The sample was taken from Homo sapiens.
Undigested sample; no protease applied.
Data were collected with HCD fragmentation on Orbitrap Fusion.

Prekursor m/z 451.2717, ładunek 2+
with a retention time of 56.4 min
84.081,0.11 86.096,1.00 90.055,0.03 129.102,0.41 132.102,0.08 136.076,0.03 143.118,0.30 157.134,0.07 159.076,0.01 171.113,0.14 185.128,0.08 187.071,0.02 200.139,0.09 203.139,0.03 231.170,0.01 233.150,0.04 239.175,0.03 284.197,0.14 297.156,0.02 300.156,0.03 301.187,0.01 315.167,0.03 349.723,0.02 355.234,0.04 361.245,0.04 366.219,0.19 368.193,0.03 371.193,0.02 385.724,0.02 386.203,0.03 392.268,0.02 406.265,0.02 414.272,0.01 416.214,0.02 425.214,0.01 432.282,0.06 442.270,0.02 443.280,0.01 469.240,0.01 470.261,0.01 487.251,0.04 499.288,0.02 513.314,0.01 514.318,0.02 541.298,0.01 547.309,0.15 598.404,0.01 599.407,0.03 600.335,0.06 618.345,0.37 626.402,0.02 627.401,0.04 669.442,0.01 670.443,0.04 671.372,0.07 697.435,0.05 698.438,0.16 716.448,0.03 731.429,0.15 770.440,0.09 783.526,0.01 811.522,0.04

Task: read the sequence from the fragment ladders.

For the precursor at m/z 451.2717 in charge state 2+, the neutral mass is 900.529 Da.

y ions in order from the C-terminus, measured from water plus a proton (19.018):
y1 132.102: +113.084 = L/I
y2 233.150: +101.048 = T
y3 361.245: +128.095 = K
y4 432.282: +71.037 = A
y5 547.309: +115.027 = D
y6 618.345: +71.036 = A
y7 731.429: +113.084 = L/I
MH+ - last y ion: 170.11 = possibly A + V, or G + L/I (order not shown)

b series, N-terminal residue first, counted from a proton (1.007):
b2 171.113: +170.106 = possibly A + V, or G + L/I (order not shown)
b3 284.197: +113.084 = L/I
b4 355.234: +71.037 = A
b5 470.261: +115.027 = D
b6 541.298: +71.037 = A
b8 770.440: +229.142 = possibly K + T (order not shown)
Delta mass, final b ion to full peptide (MH+ minus water): 113.09 = L/I

Reading, N- to C-terminus: [gap 170.106]LADAKTL (unresolved stretches are given as masses). L = Leu or Ile.

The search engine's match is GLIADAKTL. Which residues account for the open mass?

The gap of 170.106 is GL, calculated 170.106.
Peptide mass: 900.528 Da (calculated).

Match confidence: high, 99%
Peak annotations: immonium K-NH3 at 84.081, immonium L/I at 86.096, y1 at 132.102, a2 at 143.118, int. IA-CO at 157.134, int. AD-CO at 159.076, b2 at 171.113, int. IA at 185.128, int. AD at 187.071, int. AK at 200.139, y2 at 233.150, b3 at 284.197, int. IAD at 300.156, int. AKT at 301.187, int. DAK at 315.167, b4 at 355.234, y3 at 361.245, y7 2+ at 366.219, int. IADA at 371.193, b8 2+ at 385.724, int. ADAK at 386.203, y4-H2O at 414.272, int. DAKT at 416.214, y4 at 432.282, p-H2O 2+ at 442.270, b5 at 470.261, b6 at 541.298, y5 at 547.309, y6-H2O at 600.335, y6 at 618.345, y7 at 731.429, b8 at 770.440